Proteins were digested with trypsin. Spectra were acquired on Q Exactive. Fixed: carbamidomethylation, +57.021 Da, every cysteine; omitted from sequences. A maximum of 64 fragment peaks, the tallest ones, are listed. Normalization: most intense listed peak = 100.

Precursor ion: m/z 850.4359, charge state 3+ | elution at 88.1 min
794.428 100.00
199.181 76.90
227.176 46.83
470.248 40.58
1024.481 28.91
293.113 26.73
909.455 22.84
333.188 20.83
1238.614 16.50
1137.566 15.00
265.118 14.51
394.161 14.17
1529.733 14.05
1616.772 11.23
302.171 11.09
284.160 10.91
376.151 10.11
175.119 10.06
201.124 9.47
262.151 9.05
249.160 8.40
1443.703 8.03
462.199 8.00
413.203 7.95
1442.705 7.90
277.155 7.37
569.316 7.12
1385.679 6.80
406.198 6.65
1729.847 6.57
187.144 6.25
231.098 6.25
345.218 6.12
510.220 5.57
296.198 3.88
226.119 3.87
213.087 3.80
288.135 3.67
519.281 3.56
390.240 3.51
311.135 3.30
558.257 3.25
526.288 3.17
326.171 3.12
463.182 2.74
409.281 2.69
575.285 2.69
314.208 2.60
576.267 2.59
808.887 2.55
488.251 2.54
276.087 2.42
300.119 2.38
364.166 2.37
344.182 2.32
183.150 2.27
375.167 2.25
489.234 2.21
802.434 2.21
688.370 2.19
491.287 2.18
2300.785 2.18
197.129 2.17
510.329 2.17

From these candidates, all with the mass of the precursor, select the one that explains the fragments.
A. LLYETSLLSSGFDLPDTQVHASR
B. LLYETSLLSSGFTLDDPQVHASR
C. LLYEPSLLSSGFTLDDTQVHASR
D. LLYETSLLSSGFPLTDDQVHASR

B, namely LLYETSLLSSGFTLDDPQVHASR. Per candidate, the matched b and y ions number 15 for A, 19 for B, 8 for C and 15 for D.

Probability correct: 99%
Fragment matches:
- 175.119: y1
- 199.181: a2
- 201.124: int(SL)
- 213.087: int(DP)
- 226.119: int(PQ)
- 227.176: b2
- 231.098: int(ET)
- 249.160: int(LY-CO)
- 262.151: y2
- 265.118: int(YE-CO)
- 277.155: int(LY)
- 284.160: int(TSL-H2O)
- 293.113: int(YE)
- 296.198: int(SLL-H2O)
- 302.171: int(TSL)
- 314.208: int(SLL)
- 333.188: y3
- 376.151: int(YET-H2O)
- 390.240: b3
- 394.161: int(YET)
- 406.198: int(LYE)
- 470.248: y4
- 491.287: a4
- 519.281: b4
- 569.316: y5
- 794.428: y7
- 802.434: b7-H2O
- 808.887: y15^2
- 909.455: y8
- 1024.481: y9
- 1137.566: y10
- 1238.614: y11
- 1385.679: y12
- 1442.705: y13
- 1443.703: y13 M+1
- 1529.733: y14
- 1616.772: y15
- 1729.847: y16